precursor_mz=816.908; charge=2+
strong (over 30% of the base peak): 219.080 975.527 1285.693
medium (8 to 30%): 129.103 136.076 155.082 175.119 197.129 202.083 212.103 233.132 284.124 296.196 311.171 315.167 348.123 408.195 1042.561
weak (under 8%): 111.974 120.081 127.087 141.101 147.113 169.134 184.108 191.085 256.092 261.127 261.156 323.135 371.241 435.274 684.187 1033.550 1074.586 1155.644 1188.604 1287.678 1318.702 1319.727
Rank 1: M[Oxidation]AEPNVPTVNEFLR, probability 90%
PTMs: oxidation on M1
Matched intensity: 71%
Bond coverage: 6 of 13
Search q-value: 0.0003
From protein: Peptidase, M24 (TPE_1651, S6A0D7)
Residues whose order the peaks leave open: M1-A2, P4-N5, P7-E11, F12-L13
Peak labels: 120.081 (imm. F), 155.082 (b2-CH4SO), 169.134 (int(VP-CO)), 175.119 (y1), 184.108 (int(PN-CO)), 191.085 (a2), 197.129 (int(VP)), 212.103 (int(PN)), 219.080 (b2), 284.124 (b3-CH4SO), 311.171 (int(PNV)), 315.167 (int(TVN)), 348.123 (b3), 435.274 (y3), 975.527 (y8), 1074.586 (y9), 1285.693 (y11)

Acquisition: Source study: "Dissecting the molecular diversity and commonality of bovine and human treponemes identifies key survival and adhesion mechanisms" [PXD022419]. The sample: organism: Treponema pedis; material: cell pellet. Proteolysis: trypsin. The instrument was Q Exactive.